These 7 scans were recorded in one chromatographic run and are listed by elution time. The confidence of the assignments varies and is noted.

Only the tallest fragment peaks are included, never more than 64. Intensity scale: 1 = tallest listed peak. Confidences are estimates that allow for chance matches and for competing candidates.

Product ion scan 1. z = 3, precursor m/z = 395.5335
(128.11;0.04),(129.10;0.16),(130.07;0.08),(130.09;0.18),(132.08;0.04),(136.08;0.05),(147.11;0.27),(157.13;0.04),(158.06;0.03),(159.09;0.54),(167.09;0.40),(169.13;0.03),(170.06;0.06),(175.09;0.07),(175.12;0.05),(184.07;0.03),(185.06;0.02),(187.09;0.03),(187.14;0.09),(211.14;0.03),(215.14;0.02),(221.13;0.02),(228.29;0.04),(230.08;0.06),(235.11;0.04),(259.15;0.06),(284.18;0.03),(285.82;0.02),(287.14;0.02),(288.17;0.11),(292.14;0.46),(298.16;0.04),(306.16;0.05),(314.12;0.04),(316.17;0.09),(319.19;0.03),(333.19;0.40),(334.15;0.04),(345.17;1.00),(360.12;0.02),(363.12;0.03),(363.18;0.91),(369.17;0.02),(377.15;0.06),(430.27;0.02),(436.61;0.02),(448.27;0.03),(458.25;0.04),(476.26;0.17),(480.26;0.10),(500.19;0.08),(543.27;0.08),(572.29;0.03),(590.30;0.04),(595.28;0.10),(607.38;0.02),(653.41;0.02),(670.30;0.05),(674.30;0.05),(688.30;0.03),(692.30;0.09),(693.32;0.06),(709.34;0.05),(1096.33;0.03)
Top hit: H[+57.0215]PALNDFWK
Chance of being right: 55%
Other candidates: [+57.0215]-HPALNDFWK (20%)
Annotation (top candidate):
(128.11;0.04) <?>,(129.10;0.16) <y1-H2O>,(130.07;0.08) <?>,(130.09;0.18) <y1-NH3>,(132.08;0.04) <?>,(136.08;0.05) <?>,(147.11;0.27) <y1>,(157.13;0.04) <?>,(158.06;0.03) <?>,(159.09;0.54) <immonium W>,(167.09;0.40) <a1>,(169.13;0.03) <?>,(170.06;0.06) <?>,(175.09;0.07) <?>,(175.12;0.05) <?>,(184.07;0.03) <?>,(185.06;0.02) <?>,(187.09;0.03) <?>,(187.14;0.09) <?>,(211.14;0.03) <?>,(215.14;0.02) <?>,(221.13;0.02) <?>,(228.29;0.04) <?>,(230.08;0.06) <int. ND>,(235.11;0.04) <?>,(259.15;0.06) <?>,(284.18;0.03) <?>,(285.82;0.02) <?>,(287.14;0.02) <b5-NH3^2>,(288.17;0.11) <?>,(292.14;0.46) <b2>,(298.16;0.04) <?>,(306.16;0.05) <?>,(314.12;0.04) <?>,(316.17;0.09) <y2-NH3>,(319.19;0.03) <?>,(333.19;0.40) <y2>,(334.15;0.04) <?>,(345.17;1.00) <b3-H2O>,(360.12;0.02) <?>,(363.12;0.03) <?>,(363.18;0.91) <b3>,(369.17;0.02) <?>,(377.15;0.06) <int. NDF>,(430.27;0.02) <?>,(436.61;0.02) <?>,(448.27;0.03) <a4>,(458.25;0.04) <b4-H2O>,(476.26;0.17) <b4>,(480.26;0.10) <y3>,(500.19;0.08) <?>,(543.27;0.08) <?>,(572.29;0.03) <b5-H2O>,(590.30;0.04) <b5>,(595.28;0.10) <y4>,(607.38;0.02) <?>,(653.41;0.02) <?>,(670.30;0.05) <?>,(674.30;0.05) <?>,(688.30;0.03) <b6-NH3>,(692.30;0.09) <y5-NH3>,(693.32;0.06) <?>,(709.34;0.05) <y5>,(1096.33;0.03) <?>

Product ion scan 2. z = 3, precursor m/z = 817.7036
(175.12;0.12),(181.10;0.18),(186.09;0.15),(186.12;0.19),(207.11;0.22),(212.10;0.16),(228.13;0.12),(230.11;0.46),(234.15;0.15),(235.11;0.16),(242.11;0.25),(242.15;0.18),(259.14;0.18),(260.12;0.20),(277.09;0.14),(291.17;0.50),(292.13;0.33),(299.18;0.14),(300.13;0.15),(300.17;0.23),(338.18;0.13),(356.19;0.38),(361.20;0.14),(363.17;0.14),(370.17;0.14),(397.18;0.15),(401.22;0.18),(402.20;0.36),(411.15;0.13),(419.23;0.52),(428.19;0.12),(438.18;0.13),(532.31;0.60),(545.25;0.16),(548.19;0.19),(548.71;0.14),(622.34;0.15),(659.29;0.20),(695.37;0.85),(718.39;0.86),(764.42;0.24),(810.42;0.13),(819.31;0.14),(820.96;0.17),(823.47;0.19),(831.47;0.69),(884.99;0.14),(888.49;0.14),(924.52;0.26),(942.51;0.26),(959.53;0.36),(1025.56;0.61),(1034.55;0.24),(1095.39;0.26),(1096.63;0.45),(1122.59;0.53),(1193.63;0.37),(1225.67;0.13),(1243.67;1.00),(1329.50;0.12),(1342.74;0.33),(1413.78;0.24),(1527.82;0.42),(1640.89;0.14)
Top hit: NNK[+57.0215]MNC[+57.0215]M[+15.9949]EYAYQLWLQGSK
Chance of being right: 65%
Annotation:
(175.12;0.12) <?>,(181.10;0.18) <?>,(186.09;0.15) <?>,(186.12;0.19) <?>,(207.11;0.22) <?>,(212.10;0.16) <?>,(228.13;0.12) <?>,(230.11;0.46) <?>,(234.15;0.15) <y2>,(235.11;0.16) <?>,(242.11;0.25) <?>,(242.15;0.18) <?>,(259.14;0.18) <?>,(260.12;0.20) <?>,(277.09;0.14) <?>,(291.17;0.50) <y3>,(292.13;0.33) <?>,(299.18;0.14) <?>,(300.13;0.15) <?>,(300.17;0.23) <?>,(338.18;0.13) <?>,(356.19;0.38) <?>,(361.20;0.14) <?>,(363.17;0.14) <?>,(370.17;0.14) <?>,(397.18;0.15) <b3-NH3>,(401.22;0.18) <y4-H2O>,(402.20;0.36) <y4-NH3>,(411.15;0.13) <?>,(419.23;0.52) <y4>,(428.19;0.12) <?>,(438.18;0.13) <?>,(532.31;0.60) <y5>,(545.25;0.16) <b4>,(548.19;0.19) <?>,(548.71;0.14) <?>,(622.34;0.15) <?>,(659.29;0.20) <b5>,(695.37;0.85) <?>,(718.39;0.86) <y6>,(764.42;0.24) <?>,(810.42;0.13) <?>,(819.31;0.14) <?>,(820.96;0.17) <?>,(823.47;0.19) <?>,(831.47;0.69) <y7>,(884.99;0.14) <?>,(888.49;0.14) <?>,(924.52;0.26) <?>,(942.51;0.26) <y8-NH3>,(959.53;0.36) <y8>,(1025.56;0.61) <?>,(1034.55;0.24) <?>,(1095.39;0.26) <b8>,(1096.63;0.45) <?>,(1122.59;0.53) <y9>,(1193.63;0.37) <y10>,(1225.67;0.13) <?>,(1243.67;1.00) <?>,(1329.50;0.12) <b10>,(1342.74;0.33) <?>,(1413.78;0.24) <?>,(1527.82;0.42) <?>,(1640.89;0.14) <?>

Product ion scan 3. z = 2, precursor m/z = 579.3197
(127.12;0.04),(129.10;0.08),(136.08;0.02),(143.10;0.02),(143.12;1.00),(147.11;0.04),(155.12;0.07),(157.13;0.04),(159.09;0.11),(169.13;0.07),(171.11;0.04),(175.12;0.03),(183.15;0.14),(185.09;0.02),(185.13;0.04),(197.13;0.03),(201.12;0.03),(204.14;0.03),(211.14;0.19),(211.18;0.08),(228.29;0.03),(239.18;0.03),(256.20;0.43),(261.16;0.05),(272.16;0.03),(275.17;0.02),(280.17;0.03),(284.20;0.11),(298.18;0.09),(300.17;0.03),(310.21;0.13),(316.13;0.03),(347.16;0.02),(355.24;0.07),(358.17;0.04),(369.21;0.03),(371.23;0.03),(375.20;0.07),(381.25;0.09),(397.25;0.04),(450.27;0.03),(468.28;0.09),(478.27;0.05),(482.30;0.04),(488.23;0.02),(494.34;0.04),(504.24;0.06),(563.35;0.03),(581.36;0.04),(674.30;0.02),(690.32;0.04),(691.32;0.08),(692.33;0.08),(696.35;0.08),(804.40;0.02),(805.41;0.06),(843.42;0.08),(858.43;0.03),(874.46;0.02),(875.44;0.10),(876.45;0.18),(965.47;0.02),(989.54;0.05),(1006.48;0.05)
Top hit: [+57.0215]-LIALWENNK
Chance of being right: 75%
Annotation:
(127.12;0.04) <?>,(129.10;0.08) <y1-H2O>,(136.08;0.02) <?>,(143.10;0.02) <?>,(143.12;1.00) <a1>,(147.11;0.04) <y1>,(155.12;0.07) <?>,(157.13;0.04) <int. IA-CO>,(159.09;0.11) <immonium W>,(169.13;0.07) <?>,(171.11;0.04) <b1>,(175.12;0.03) <?>,(183.15;0.14) <?>,(185.09;0.02) <?>,(185.13;0.04) <int. IA>,(197.13;0.03) <?>,(201.12;0.03) <?>,(204.14;0.03) <?>,(211.14;0.19) <?>,(211.18;0.08) <?>,(228.29;0.03) <?>,(239.18;0.03) <?>,(256.20;0.43) <a2>,(261.16;0.05) <y2>,(272.16;0.03) <?>,(275.17;0.02) <?>,(280.17;0.03) <?>,(284.20;0.11) <b2>,(298.18;0.09) <?>,(300.17;0.03) <int. LW>,(310.21;0.13) <?>,(316.13;0.03) <int. WE>,(347.16;0.02) <?>,(355.24;0.07) <b3>,(358.17;0.04) <y3-NH3>,(369.21;0.03) <?>,(371.23;0.03) <?>,(375.20;0.07) <y3>,(381.25;0.09) <?>,(397.25;0.04) <?>,(450.27;0.03) <?>,(468.28;0.09) <?>,(478.27;0.05) <?>,(482.30;0.04) <?>,(488.23;0.02) <?>,(494.34;0.04) <?>,(504.24;0.06) <y4>,(563.35;0.03) <?>,(581.36;0.04) <?>,(674.30;0.02) <?>,(690.32;0.04) <y5>,(691.32;0.08) <?>,(692.33;0.08) <?>,(696.35;0.08) <?>,(804.40;0.02) <?>,(805.41;0.06) <?>,(843.42;0.08) <?>,(858.43;0.03) <?>,(874.46;0.02) <y7>,(875.44;0.10) <?>,(876.45;0.18) <?>,(965.47;0.02) <?>,(989.54;0.05) <?>,(1006.48;0.05) <?>

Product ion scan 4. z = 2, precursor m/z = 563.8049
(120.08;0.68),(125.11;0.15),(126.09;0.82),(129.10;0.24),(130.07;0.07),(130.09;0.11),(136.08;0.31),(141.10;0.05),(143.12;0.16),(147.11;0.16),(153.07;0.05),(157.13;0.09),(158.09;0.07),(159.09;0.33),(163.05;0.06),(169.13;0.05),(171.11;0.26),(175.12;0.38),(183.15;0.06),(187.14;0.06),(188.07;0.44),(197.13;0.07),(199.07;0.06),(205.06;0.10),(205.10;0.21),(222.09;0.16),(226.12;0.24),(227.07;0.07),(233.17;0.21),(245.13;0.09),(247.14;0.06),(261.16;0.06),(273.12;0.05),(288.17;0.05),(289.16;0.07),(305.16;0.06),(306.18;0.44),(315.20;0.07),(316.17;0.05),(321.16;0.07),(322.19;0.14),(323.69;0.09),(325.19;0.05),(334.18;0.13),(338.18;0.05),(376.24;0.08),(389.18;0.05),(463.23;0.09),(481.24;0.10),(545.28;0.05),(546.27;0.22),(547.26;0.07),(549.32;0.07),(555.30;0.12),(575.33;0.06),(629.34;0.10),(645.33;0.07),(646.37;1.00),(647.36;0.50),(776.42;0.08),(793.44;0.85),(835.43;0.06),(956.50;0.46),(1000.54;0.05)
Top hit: [+42.0106]-KYFPLNFR
Chance of being right: 90%
Annotation:
(120.08;0.68) <immonium F>,(125.11;0.15) <?>,(126.09;0.82) <?>,(129.10;0.24) <?>,(130.07;0.07) <?>,(130.09;0.11) <?>,(136.08;0.31) <immonium Y>,(141.10;0.05) <?>,(143.12;0.16) <a1>,(147.11;0.16) <?>,(153.07;0.05) <?>,(157.13;0.09) <?>,(158.09;0.07) <y1-NH3>,(159.09;0.33) <?>,(163.05;0.06) <?>,(169.13;0.05) <?>,(171.11;0.26) <b1>,(175.12;0.38) <y1>,(183.15;0.06) <?>,(187.14;0.06) <?>,(188.07;0.44) <?>,(197.13;0.07) <?>,(199.07;0.06) <?>,(205.06;0.10) <?>,(205.10;0.21) <?>,(222.09;0.16) <?>,(226.12;0.24) <?>,(227.07;0.07) <?>,(233.17;0.21) <?>,(245.13;0.09) <int. FP>,(247.14;0.06) <?>,(261.16;0.06) <?>,(273.12;0.05) <?>,(288.17;0.05) <?>,(289.16;0.07) <?>,(305.16;0.06) <y2-NH3>,(306.18;0.44) <a2>,(315.20;0.07) <?>,(316.17;0.05) <b2-H2O>,(321.16;0.07) <?>,(322.19;0.14) <?>,(323.69;0.09) <y5^2>,(325.19;0.05) <int. PLN>,(334.18;0.13) <b2>,(338.18;0.05) <?>,(376.24;0.08) <?>,(389.18;0.05) <?>,(463.23;0.09) <b3-H2O>,(481.24;0.10) <b3>,(545.28;0.05) <?>,(546.27;0.22) <?>,(547.26;0.07) <?>,(549.32;0.07) <y4>,(555.30;0.12) <precursor-NH3^2>,(575.33;0.06) <?>,(629.34;0.10) <y5-NH3>,(645.33;0.07) <?>,(646.37;1.00) <y5>,(647.36;0.50) <?>,(776.42;0.08) <?>,(793.44;0.85) <y6>,(835.43;0.06) <?>,(956.50;0.46) <y7>,(1000.54;0.05) <?>

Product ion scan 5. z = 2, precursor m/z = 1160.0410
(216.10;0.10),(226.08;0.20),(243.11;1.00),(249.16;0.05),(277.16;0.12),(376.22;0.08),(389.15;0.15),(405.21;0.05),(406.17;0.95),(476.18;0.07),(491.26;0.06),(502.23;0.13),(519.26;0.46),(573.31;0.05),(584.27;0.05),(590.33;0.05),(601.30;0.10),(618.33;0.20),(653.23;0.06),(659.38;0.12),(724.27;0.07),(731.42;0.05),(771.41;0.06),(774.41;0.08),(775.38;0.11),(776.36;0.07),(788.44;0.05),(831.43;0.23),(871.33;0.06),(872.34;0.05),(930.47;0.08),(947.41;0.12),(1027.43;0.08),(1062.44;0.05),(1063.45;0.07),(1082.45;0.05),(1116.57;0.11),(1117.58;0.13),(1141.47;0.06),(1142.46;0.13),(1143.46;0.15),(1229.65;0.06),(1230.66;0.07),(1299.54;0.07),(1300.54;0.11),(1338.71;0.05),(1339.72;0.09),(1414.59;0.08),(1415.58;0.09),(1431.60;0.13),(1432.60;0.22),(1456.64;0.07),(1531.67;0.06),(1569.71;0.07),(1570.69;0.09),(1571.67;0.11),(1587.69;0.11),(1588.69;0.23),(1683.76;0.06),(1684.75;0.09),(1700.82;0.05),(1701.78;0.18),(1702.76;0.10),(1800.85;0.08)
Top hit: NTMEYC[+57.0215]YKLWVGN[+0.9840]GQDIVK
Chance of being right: 45%
Annotation:
(216.10;0.10) <b2>,(226.08;0.20) <?>,(243.11;1.00) <?>,(249.16;0.05) <?>,(277.16;0.12) <?>,(376.22;0.08) <?>,(389.15;0.15) <?>,(405.21;0.05) <?>,(406.17;0.95) <?>,(476.18;0.07) <b4>,(491.26;0.06) <?>,(502.23;0.13) <?>,(519.26;0.46) <?>,(573.31;0.05) <?>,(584.27;0.05) <?>,(590.33;0.05) <?>,(601.30;0.10) <?>,(618.33;0.20) <?>,(653.23;0.06) <?>,(659.38;0.12) <y6>,(724.27;0.07) <?>,(731.42;0.05) <?>,(771.41;0.06) <?>,(774.41;0.08) <y7>,(775.38;0.11) <?>,(776.36;0.07) <?>,(788.44;0.05) <?>,(831.43;0.23) <y8>,(871.33;0.06) <?>,(872.34;0.05) <?>,(930.47;0.08) <y9>,(947.41;0.12) <?>,(1027.43;0.08) <?>,(1062.44;0.05) <?>,(1063.45;0.07) <?>,(1082.45;0.05) <?>,(1116.57;0.11) <y10>,(1117.58;0.13) <y10+i>,(1141.47;0.06) <?>,(1142.46;0.13) <?>,(1143.46;0.15) <?>,(1229.65;0.06) <y11>,(1230.66;0.07) <y11+i>,(1299.54;0.07) <?>,(1300.54;0.11) <?>,(1338.71;0.05) <?>,(1339.72;0.09) <y12-H2O>,(1414.59;0.08) <?>,(1415.58;0.09) <?>,(1431.60;0.13) <?>,(1432.60;0.22) <?>,(1456.64;0.07) <?>,(1531.67;0.06) <?>,(1569.71;0.07) <?>,(1570.69;0.09) <?>,(1571.67;0.11) <?>,(1587.69;0.11) <?>,(1588.69;0.23) <?>,(1683.76;0.06) <?>,(1684.75;0.09) <?>,(1700.82;0.05) <?>,(1701.78;0.18) <?>,(1702.76;0.10) <?>,(1800.85;0.08) <?>

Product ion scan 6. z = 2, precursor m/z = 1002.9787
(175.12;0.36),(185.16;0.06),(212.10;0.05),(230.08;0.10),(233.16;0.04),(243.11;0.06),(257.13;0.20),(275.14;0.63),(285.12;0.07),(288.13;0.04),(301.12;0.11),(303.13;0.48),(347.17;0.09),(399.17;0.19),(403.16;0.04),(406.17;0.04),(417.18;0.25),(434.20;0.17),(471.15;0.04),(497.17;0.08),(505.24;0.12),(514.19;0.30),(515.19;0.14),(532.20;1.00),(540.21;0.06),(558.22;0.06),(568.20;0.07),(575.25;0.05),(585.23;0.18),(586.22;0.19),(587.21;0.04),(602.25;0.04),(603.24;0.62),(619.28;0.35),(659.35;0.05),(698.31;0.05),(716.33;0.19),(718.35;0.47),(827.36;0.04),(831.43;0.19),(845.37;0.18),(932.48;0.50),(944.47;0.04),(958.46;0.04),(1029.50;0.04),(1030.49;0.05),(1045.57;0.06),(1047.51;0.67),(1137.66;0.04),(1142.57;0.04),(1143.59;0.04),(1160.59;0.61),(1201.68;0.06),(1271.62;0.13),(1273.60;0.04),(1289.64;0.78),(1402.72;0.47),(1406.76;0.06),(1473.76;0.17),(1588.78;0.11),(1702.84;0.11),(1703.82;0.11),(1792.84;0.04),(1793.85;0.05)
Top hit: [+26.0157]-EFNDALELDTIVNASGDR
Chance of being right: 75%
Annotation:
(175.12;0.36) <y1>,(185.16;0.06) <?>,(212.10;0.05) <?>,(230.08;0.10) <int. ND>,(233.16;0.04) <?>,(243.11;0.06) <?>,(257.13;0.20) <?>,(275.14;0.63) <a2>,(285.12;0.07) <b2-H2O>,(288.13;0.04) <?>,(301.12;0.11) <int. NDA>,(303.13;0.48) <b2>,(347.17;0.09) <y3>,(399.17;0.19) <b3-H2O>,(403.16;0.04) <?>,(406.17;0.04) <?>,(417.18;0.25) <b3>,(434.20;0.17) <y4>,(471.15;0.04) <?>,(497.17;0.08) <?>,(505.24;0.12) <y5>,(514.19;0.30) <b4-H2O>,(515.19;0.14) <?>,(532.20;1.00) <b4>,(540.21;0.06) <?>,(558.22;0.06) <?>,(568.20;0.07) <?>,(575.25;0.05) <a5>,(585.23;0.18) <b5-H2O>,(586.22;0.19) <b5-NH3>,(587.21;0.04) <?>,(602.25;0.04) <y6-NH3>,(603.24;0.62) <b5>,(619.28;0.35) <y6>,(659.35;0.05) <?>,(698.31;0.05) <b6-H2O>,(716.33;0.19) <b6>,(718.35;0.47) <y7>,(827.36;0.04) <b7-H2O>,(831.43;0.19) <y8>,(845.37;0.18) <b7>,(932.48;0.50) <y9>,(944.47;0.04) <?>,(958.46;0.04) <b8>,(1029.50;0.04) <y10-H2O>,(1030.49;0.05) <y10-NH3>,(1045.57;0.06) <?>,(1047.51;0.67) <y10>,(1137.66;0.04) <?>,(1142.57;0.04) <y11-H2O>,(1143.59;0.04) <?>,(1160.59;0.61) <y11>,(1201.68;0.06) <?>,(1271.62;0.13) <y12-H2O>,(1273.60;0.04) <?>,(1289.64;0.78) <y12>,(1402.72;0.47) <y13>,(1406.76;0.06) <?>,(1473.76;0.17) <y14>,(1588.78;0.11) <y15>,(1702.84;0.11) <?>,(1703.82;0.11) <?>,(1792.84;0.04) <?>,(1793.85;0.05) <?>

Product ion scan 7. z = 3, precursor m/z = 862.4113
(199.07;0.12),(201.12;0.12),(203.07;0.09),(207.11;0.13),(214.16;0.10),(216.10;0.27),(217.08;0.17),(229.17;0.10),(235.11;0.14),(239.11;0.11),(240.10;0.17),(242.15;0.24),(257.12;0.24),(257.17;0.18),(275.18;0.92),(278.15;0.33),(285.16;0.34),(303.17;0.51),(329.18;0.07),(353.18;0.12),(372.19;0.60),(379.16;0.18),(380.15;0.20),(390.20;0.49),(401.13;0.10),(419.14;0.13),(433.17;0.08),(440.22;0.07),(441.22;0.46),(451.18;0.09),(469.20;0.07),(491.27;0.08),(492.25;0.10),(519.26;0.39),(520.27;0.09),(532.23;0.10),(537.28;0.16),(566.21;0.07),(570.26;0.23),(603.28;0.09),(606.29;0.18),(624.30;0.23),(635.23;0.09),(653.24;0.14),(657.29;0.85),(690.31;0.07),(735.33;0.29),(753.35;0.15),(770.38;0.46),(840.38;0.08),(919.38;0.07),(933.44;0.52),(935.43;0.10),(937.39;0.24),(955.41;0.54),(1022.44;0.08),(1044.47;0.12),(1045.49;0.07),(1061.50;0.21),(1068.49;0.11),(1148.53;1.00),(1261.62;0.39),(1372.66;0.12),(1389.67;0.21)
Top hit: [+42.0106]-LFSFSESDLQQLSQYISEYMK
Chance of being right: 90%
Annotation:
(199.07;0.12) <int. SE-H2O>,(201.12;0.12) <int. LS>,(203.07;0.09) <int. SD>,(207.11;0.13) <int. FS-CO>,(214.16;0.10) <int. LQ-CO>,(216.10;0.27) <int. SQ>,(217.08;0.17) <int. SE>,(229.17;0.10) <?>,(235.11;0.14) <int. FS>,(239.11;0.11) <?>,(240.10;0.17) <?>,(242.15;0.24) <int. LQ>,(257.12;0.24) <int. QQ>,(257.17;0.18) <?>,(275.18;0.92) <a2>,(278.15;0.33) <y2>,(285.16;0.34) <b2-H2O>,(303.17;0.51) <b2>,(329.18;0.07) <int. QLS>,(353.18;0.12) <?>,(372.19;0.60) <b3-H2O>,(379.16;0.18) <int. SQY>,(380.15;0.20) <int. SEY>,(390.20;0.49) <b3>,(401.13;0.10) <?>,(419.14;0.13) <int. SESD>,(433.17;0.08) <?>,(440.22;0.07) <?>,(441.22;0.46) <y3>,(451.18;0.09) <int. SFSE>,(469.20;0.07) <?>,(491.27;0.08) <?>,(492.25;0.10) <int. LSQY>,(519.26;0.39) <b4-H2O>,(520.27;0.09) <?>,(532.23;0.10) <?>,(537.28;0.16) <b4>,(566.21;0.07) <?>,(570.26;0.23) <y4>,(603.28;0.09) <?>,(606.29;0.18) <b5-H2O>,(624.30;0.23) <b5>,(635.23;0.09) <?>,(653.24;0.14) <?>,(657.29;0.85) <y5>,(690.31;0.07) <?>,(735.33;0.29) <b6-H2O>,(753.35;0.15) <b6>,(770.38;0.46) <y6>,(840.38;0.08) <b7>,(919.38;0.07) <?>,(933.44;0.52) <y7>,(935.43;0.10) <?>,(937.39;0.24) <b8-H2O>,(955.41;0.54) <b8>,(1022.44;0.08) <?>,(1044.47;0.12) <y8-NH3>,(1045.49;0.07) <?>,(1061.50;0.21) <y8>,(1068.49;0.11) <b9>,(1148.53;1.00) <y9>,(1261.62;0.39) <y10>,(1372.66;0.12) <y11-NH3>,(1389.67;0.21) <y11>

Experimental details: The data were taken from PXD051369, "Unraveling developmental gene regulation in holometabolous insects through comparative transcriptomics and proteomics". The sample originates from Bombyx mori. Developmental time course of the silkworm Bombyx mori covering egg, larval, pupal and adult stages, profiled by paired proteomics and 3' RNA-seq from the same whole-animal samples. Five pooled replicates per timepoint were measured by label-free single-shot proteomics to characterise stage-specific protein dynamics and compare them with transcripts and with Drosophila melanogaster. Sample conditions: material: whole animal; time: egg, freshly laid (white); stage: egg. The sample was digested using trypsin. The measurements used Orbitrap Exploris 480 as the mass spectrometer and HCD for fragmentation.